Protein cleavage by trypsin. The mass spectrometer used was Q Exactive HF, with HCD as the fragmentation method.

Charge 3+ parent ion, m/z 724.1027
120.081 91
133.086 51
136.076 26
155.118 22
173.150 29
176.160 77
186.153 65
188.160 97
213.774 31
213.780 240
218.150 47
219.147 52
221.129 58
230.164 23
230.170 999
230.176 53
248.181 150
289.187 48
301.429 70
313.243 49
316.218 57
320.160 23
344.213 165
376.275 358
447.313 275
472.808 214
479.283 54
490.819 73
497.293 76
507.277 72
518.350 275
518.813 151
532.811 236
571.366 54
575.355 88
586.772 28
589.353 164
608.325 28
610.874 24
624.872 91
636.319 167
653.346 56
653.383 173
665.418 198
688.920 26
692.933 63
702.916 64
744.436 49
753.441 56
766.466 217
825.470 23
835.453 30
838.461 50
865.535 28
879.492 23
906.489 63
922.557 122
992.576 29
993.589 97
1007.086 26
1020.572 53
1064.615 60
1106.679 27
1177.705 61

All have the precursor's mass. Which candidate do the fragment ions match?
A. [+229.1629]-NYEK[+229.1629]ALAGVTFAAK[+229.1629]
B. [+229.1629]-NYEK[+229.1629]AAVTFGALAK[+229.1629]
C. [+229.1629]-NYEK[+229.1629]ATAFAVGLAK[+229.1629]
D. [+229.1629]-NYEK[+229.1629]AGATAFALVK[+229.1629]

[+229.1629]-NYEK[+229.1629]ALAGVTFAAK[+229.1629], option A. Matched b and y ions stand at 20 for A, 13 for B, 12 for C and 11 for D.

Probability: 0.99
What each peak is:
- y1, 376.275
- y2, 447.313
- y3, 518.350
- y4, 665.418
- y5, 766.466
- y6, 865.535
- y7, 922.557
- y9, 1106.679
- b1, 344.213
- b2, 507.277
- b3, 636.319
- b4^2, 497.293
- b5, 1064.615
- b5^2, 532.811
- b6, 1177.705
- b6^2, 589.353
- b7^2, 624.872
- b8^2, 653.383
- b9^2, 702.916
- b10^2, 753.441
- b10-H2O^2, 744.436
- a1, 316.218
- a2, 479.283
- a3, 608.325
- internal-TFA, 320.160
- imm(F), 120.081
- imm(Y), 136.076
- intact tag, 230.170